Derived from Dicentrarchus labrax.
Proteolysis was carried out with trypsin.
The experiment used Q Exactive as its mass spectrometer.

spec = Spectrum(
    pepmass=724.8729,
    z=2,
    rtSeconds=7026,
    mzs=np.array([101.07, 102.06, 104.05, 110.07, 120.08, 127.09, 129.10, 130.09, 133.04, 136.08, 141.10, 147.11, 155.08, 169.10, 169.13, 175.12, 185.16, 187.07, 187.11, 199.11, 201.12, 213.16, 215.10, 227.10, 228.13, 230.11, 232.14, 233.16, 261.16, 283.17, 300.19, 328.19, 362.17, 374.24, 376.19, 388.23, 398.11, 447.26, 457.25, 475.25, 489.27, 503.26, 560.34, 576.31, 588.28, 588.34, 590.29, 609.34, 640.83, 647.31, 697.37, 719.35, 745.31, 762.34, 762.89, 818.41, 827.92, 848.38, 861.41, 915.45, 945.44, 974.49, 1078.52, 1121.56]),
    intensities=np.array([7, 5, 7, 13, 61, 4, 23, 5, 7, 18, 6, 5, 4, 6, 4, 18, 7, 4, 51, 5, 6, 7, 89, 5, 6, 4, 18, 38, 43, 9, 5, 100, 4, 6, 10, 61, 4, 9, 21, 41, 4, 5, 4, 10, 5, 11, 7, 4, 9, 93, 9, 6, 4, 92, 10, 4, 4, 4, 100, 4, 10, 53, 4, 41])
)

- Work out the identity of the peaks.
  175.12 -> y(1) +R; 232.14 -> y(2) +G; 388.23 -> y(4) +GV; 503.26 -> y(5) +D; 590.29 -> y(6) +S; 647.31 -> y(7) +G; 762.34 -> y(8) +D; 861.41 -> y(9) +V; 974.49 -> y(10) +L; 1121.56 -> y(11) +F; 215.10 -> b(2) +DV; 328.19 -> b(3) +I; 475.25 -> b(4) +F; 588.34 -> b(5) +L; 745.31 -> y(8)-NH3; 187.11 -> a(2); 300.19 -> a(3); 447.26 -> a(4); 560.34 -> a(5); 185.16 -> internal VI-CO; 213.16 -> internal VI; 233.16 -> internal IF-CO; 261.16 -> internal IF; 374.24 -> internal IFL; 120.08 -> F immonium

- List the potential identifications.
  DVIFLVDGSDGVGR
Probability correct: 99%
Alternative assignments: n/a